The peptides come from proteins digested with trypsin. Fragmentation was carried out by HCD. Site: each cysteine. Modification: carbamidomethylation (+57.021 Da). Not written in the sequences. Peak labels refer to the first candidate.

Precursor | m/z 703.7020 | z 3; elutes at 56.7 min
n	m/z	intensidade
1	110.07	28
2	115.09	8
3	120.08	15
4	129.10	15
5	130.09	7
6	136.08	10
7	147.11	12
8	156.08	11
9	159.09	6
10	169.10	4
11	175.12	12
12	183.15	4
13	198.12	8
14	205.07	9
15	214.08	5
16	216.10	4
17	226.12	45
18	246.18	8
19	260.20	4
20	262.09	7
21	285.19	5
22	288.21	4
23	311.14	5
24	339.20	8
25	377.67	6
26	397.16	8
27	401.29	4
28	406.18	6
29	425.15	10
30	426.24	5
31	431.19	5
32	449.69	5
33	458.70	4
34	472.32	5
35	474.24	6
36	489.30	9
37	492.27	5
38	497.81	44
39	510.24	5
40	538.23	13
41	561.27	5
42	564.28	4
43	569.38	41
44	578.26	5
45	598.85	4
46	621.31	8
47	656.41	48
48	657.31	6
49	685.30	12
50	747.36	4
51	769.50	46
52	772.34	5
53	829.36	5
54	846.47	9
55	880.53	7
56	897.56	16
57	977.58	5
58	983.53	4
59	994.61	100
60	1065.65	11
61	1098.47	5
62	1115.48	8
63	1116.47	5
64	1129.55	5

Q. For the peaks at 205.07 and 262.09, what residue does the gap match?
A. The observed gap, 57.02, agrees with the residue mass of glycine (G), 57.02.

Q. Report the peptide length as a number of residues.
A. Peptide length = 20 residues.

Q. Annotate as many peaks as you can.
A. y_9 at 994.61, y_6 at 656.41, y_7 at 769.50, PQ internal at 226.12, y_9^2 at 497.81, y_5 at 569.38, y_8 at 897.56, imm F at 120.08, b_5 at 538.23, b_6 at 685.30, y_1 at 175.12, y_10 at 1065.65, b_4 at 425.15, imm Y at 136.08, y_9-NH3^2 at 489.30, b_2 at 205.07, b_6-CH4SO at 621.31, PQ-CO internal at 198.12, PQL internal at 339.20, b_11 at 1115.48, a_4 at 397.16, b_3 at 262.09, y_8-NH3 at 880.53, b_5-CH4SO at 474.24, a_6 at 657.31, y_5^2 at 285.19, a_5 at 510.24, b_8 at 829.36, y_9-NH3 at 977.58, y_4 at 472.32, PQLS internal at 426.24, b_11-NH3 at 1098.47, b_7 at 772.34, SQ internal at 216.10, y_2 at 288.21, AP internal at 169.10, y_3 at 401.29

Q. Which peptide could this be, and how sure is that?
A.
- M[Oxidation]GGYLFSGSQAPQLSPALLR (high)